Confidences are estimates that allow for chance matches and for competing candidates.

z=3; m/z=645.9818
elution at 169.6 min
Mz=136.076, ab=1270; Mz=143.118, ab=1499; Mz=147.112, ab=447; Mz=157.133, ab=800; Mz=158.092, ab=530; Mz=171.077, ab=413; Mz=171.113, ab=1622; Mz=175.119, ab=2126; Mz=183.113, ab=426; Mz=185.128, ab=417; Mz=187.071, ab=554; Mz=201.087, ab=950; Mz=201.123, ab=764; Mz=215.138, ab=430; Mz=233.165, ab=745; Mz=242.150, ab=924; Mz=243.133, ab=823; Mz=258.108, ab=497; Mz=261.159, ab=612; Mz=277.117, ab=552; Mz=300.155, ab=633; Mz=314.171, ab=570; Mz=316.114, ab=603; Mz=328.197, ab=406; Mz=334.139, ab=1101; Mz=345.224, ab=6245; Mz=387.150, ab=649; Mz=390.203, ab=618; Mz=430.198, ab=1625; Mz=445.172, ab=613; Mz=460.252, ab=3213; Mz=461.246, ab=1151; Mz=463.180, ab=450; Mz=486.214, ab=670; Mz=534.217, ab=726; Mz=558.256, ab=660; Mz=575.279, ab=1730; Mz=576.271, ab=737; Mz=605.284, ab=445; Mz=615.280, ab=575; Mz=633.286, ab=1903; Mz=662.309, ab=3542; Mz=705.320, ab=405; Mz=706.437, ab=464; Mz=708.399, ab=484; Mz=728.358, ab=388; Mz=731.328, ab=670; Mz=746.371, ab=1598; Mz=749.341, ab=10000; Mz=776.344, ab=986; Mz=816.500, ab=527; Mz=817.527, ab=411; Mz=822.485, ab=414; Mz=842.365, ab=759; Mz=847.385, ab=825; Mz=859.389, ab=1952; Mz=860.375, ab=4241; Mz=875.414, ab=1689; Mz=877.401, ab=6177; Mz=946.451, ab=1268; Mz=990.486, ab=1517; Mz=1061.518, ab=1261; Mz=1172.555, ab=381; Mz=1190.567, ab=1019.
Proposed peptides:
1. VAEGEFIEAIQSSDDGLR	0.99
Molecular formula: C82H130N22O32 | Calculated monoisotopic mass: 1934.9222 Da | Precursor mass error: +0.7 ppm | Protein: Recoverin 3 (rcvrn3, Q1LUD3) | Species: Danio rerio | Measured neutral mass: 1934.924 Da
Ion assignments:
a2	143.118
internal-AI-CO	157.133
y1-NH3	158.092
b2	171.113
y1	175.119
internal-AI	185.128
internal-EG	187.071
internal-AE	201.087
internal-IE-CO	215.138
internal-FI-CO	233.165
internal-IQ	242.150
internal-IE	243.133
internal-AEG	258.108
internal-FI	261.159
internal-EF	277.117
b3	300.155
internal-IEA	314.171
internal-EGE	316.114
y3-NH3	328.197
internal-GEF	334.139
y3	345.224
internal-AEGE	387.150
internal-EFI	390.203
y8-H2O++	430.198
y4	460.252
internal-EGEF	463.180
b5	486.214
y5-NH3	558.256
y5	575.279
b6-H2O	615.280
b6	633.286
y6	662.309
b7-H2O	728.358
y7-H2O	731.328
b7	746.371
y7	749.341
y8-H2O	859.389
y8-NH3	860.375
b8	875.414
y8	877.401
b9	946.451
y9	990.486
y10	1061.518
y11-H2O	1172.555
y11	1190.567

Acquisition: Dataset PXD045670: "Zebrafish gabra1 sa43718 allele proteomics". The sample is from Danio rerio. Conditions of this sample: material: whole brain homogenate. Digest: trypsin. The instrument was Q Exactive.